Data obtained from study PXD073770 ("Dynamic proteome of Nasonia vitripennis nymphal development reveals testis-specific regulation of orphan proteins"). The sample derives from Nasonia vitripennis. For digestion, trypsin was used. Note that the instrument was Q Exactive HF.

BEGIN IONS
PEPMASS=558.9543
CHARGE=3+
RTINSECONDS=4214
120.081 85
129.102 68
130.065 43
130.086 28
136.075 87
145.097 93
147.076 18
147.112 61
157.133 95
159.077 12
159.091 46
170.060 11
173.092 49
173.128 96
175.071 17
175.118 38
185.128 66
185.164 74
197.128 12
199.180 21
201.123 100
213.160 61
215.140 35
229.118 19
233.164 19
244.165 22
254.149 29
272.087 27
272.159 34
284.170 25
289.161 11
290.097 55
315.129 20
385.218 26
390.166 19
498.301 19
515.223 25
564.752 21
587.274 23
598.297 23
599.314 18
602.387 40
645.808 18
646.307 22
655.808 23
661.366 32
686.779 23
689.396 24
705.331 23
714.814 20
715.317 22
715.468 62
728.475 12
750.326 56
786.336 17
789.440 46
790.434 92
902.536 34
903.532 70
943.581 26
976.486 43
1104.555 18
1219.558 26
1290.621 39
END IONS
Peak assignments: y1 +K 147.112, y2 +H 284.170, y3 +T 385.218, y4 +L 498.301, y5 +Y 661.366, y7 +WE 976.486, y8 +Q 1104.555, y9 +D 1219.558, y10^2 +A 645.808, b2 +LA 185.128, b3 +S 272.159, b11 1290.621, y1-H2O 129.102, y1-NH3 130.086, b3-H2O 254.149, a2 157.133, a3 244.165, internal-ADQ 315.129, imm Y 136.075, imm W 159.091, y10^2+i 646.307
Matches:
1. LASIADQWEYLTHK	99%
Mods: none | Monoisotopic mass: 1673.8413 Da | Precursor error: -0.1 ppm | Bond coverage: 11 of 13